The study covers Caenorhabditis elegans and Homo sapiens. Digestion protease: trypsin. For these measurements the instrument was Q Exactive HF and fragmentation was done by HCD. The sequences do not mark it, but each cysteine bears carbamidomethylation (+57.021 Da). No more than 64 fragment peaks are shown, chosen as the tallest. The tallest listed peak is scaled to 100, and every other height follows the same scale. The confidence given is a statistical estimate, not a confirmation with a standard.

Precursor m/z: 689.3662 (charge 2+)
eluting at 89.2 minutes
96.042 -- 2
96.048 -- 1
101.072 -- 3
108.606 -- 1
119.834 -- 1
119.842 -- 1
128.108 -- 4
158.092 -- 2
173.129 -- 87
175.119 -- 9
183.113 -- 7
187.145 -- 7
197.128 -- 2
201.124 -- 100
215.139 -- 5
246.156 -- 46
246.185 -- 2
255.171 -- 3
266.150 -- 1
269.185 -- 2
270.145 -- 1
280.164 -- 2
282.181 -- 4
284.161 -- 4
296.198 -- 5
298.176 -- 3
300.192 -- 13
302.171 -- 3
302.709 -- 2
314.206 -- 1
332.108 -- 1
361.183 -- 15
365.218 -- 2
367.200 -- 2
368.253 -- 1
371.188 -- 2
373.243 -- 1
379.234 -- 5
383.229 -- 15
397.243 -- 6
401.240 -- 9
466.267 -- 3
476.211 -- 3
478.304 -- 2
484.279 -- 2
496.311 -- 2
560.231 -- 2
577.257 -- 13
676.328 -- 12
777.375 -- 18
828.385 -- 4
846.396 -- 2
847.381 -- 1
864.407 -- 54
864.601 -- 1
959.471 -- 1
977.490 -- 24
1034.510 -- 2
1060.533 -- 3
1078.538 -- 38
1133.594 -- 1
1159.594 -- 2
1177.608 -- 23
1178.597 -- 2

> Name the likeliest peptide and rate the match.
* TVVTLSTVTDDAR 99%

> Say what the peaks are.
158.09 y1-NH3, 173.13 a2, 175.12 y1, 183.11 b2-H2O, 187.15 int TL-CO, 197.13 int TL-H2O, 201.12 b2, 215.14 int TL, 246.16 y2, 282.18 b3-H2O, 284.16 int TLS-H2O, 296.20 int VTL-H2O, 300.19 b3, 302.17 int TLS, 314.21 int VTL, 332.11 int TDD, 361.18 y3, 373.24 a4, 383.23 b4-H2O, 401.24 b4, 476.21 y4, 496.31 b5-H2O, 560.23 y5-NH3, 577.26 y5, 676.33 y6, 777.38 y7, 846.40 y8-H2O, 847.38 y8-NH3, 864.41 y8, 959.47 y9-H2O, 977.49 y9, 1060.53 y10-H2O, 1078.54 y10, 1159.59 y11-H2O, 1177.61 y11